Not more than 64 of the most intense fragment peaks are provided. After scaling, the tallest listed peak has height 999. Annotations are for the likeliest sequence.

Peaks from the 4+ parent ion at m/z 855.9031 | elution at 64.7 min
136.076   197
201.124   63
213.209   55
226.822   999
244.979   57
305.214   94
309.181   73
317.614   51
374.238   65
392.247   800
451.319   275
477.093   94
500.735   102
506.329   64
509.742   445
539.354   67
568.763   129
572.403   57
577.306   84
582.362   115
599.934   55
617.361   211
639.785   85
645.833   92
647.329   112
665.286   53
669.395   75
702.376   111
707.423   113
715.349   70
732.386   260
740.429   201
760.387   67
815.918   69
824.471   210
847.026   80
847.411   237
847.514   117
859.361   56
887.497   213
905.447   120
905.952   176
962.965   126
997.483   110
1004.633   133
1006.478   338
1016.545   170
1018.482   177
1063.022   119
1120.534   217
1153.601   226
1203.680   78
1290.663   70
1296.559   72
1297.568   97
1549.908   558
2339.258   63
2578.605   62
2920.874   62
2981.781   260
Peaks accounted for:
136.08 imm(Y)
201.12 int IS
305.21 tag ion
392.25 b1
451.32 y1
577.31 y7^2
582.36 y2
617.36 b3
645.83 y8^2
702.38 y9^2
715.35 b4-NH3
732.39 b4
740.43 y4
847.41 b5
887.50 y5
905.45 y12^2
905.95 y12^2+i
962.97 y13^2
997.48 y14-H2O^2
1006.48 y14^2
1016.55 y6
1018.48 b7
1063.02 y15^2
1120.53 y16^2
1153.60 y7
1290.66 y8
1296.56 b9
1297.57 b9+i
ID: (tmtpro)-SPQDDNGYDISDYQDIHHEFGTMK(tmtpro) (99%)
Calculated monoisotopic mass: 3419.5861 Da
Precursor mass error: -0.8 ppm
Backbone bonds with an ion: 18 of 23
Organism: Bdellovibrio bacteriovorus

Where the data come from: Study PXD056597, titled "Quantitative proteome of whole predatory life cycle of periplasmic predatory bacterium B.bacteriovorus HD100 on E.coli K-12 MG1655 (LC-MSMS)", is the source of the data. Sample organism: Bdellovibrio bacteriovorus HD100. Peptides were generated by digestion with trypsin. Mass spectrometer used: Orbitrap Fusion Lumos.